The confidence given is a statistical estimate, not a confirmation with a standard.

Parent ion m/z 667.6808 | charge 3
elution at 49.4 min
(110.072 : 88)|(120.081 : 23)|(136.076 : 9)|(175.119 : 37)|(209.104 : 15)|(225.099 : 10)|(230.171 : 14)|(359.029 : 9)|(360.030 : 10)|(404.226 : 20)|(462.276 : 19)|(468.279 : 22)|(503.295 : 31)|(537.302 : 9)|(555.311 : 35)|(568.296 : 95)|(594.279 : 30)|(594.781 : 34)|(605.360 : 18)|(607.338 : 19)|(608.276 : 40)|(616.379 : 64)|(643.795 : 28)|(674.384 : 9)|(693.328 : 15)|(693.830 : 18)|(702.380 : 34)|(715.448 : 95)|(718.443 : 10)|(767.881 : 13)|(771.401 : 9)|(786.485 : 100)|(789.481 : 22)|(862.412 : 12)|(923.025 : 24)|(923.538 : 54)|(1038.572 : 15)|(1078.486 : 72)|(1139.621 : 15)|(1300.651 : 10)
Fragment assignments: 175.119 is y1, 404.226 is y3, 503.295 is y4, 616.379 is y5, 715.448 is y6, 786.485 is y7, 923.538 is y8, 462.276 is y8²⁺, 1038.572 is y9, 1139.621 is y10, 468.279 is b1, 555.311 is b2, 702.380 is b3, 862.412 is b4, 1078.486 is b6, 608.276 is b7²⁺, 643.795 is b8²⁺, 693.328 is b9²⁺, 537.302 is b2-H2O, 674.384 is a3, 209.104 is internal HA, 110.072 is Imm-H, 120.081 is Imm-F, 136.076 is Imm-Y, 693.830 is b9²⁺ 13C
Peptide candidates:
1. (tmtpro)-YSFC(cam)TDHAVLVQTR - 99%
Mods: a TMTpro tag on the N-terminus and carbamidomethylation on C4; Formula: C82[13C]7H138N22[15N]2O26S; Theoretical neutral mass: 2000.0110 Da; Mass error: +4.8 ppm; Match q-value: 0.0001; Source protein: Fibronectin (Fn1, P11276); Taxon: Mus musculus

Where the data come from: Species of origin: Mus musculus. Sample conditions: material: heart. The protease here was trypsin. Instrument used: Orbitrap Fusion Lumos. Fragmentation used: HCD.